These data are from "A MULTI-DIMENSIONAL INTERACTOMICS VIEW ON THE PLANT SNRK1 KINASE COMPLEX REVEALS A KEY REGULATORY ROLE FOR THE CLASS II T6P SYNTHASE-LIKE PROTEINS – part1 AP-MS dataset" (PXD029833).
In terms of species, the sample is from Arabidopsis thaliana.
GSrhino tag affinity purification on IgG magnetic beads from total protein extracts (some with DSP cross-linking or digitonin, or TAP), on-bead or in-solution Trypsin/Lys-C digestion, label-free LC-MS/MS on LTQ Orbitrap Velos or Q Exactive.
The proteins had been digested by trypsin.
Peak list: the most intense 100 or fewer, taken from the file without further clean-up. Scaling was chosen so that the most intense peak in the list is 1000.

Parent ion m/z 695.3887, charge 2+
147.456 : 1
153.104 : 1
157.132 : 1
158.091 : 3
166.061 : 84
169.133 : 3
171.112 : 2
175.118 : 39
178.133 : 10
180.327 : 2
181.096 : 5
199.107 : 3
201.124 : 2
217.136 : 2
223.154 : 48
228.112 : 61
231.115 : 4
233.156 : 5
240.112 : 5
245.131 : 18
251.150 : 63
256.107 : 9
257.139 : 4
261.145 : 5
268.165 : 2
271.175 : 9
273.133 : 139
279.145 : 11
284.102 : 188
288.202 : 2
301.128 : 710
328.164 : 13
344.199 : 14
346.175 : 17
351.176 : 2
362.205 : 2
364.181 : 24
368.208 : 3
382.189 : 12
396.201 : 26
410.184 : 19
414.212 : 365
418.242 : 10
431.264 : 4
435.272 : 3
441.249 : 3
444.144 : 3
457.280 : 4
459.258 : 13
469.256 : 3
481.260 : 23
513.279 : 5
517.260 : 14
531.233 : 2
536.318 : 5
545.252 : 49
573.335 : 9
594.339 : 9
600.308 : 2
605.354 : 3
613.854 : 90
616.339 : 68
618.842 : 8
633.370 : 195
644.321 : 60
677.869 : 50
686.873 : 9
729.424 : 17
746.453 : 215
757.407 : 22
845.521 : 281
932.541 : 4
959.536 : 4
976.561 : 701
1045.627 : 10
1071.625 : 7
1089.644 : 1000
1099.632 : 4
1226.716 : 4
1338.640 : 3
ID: YHLMVLPTFLR [99%]
Chemical formula: C67H104N16O14S | Calculated monoisotopic mass: 1388.7639 Da | Share of listed intensity explained: 88% | Measured neutral mass: 1388.763 Da | Termini: one end was not made by the enzyme | Order not shown by the fragments: none
Ions assigned: [(175.118, "y1 +R"), (288.202, "y2 +L"), (435.272, "y3 +F"), (536.318, "y4 +T"), (633.370, "y5 +P"), (746.453, "y6 +L"), (845.521, "y7 +V"), (976.561, "y8 +M"), (1089.644, "y9 +L"), (613.854, "y10(2+) +H"), (301.128, "b2 +YH"), (414.212, "b3 +L"), (545.252, "b4 +M"), (644.321, "b5 +V"), (757.407, "b6 +L"), (158.091, "y1-NH3"), (271.175, "y2-NH3"), (418.242, "y3-NH3"), (616.339, "y5-NH3"), (729.424, "y6-NH3"), (959.536, "y8-NH3"), (1071.625, "y9-H2O"), (396.201, "b3-H2O"), (273.133, "a2"), (517.260, "a4"), (686.873, "precursor-NH3(2+)"), (171.112, "int PT-CO"), (181.096, "int PT-H2O"), (199.107, "int PT"), (217.136, "int LM-CO"), (223.154, "int HL-CO"), (231.115, "int MV"), (245.131, "int LM"), (251.150, "int HL"), (328.164, "int PTF-H2O"), (344.199, "int LMV"), (346.175, "int PTF"), (362.205, "int TFL"), (382.189, "int HLM"), (441.249, "int MVLP"), (457.280, "int LMVL"), (459.258, "int LPTF"), (481.260, "int HLMV")]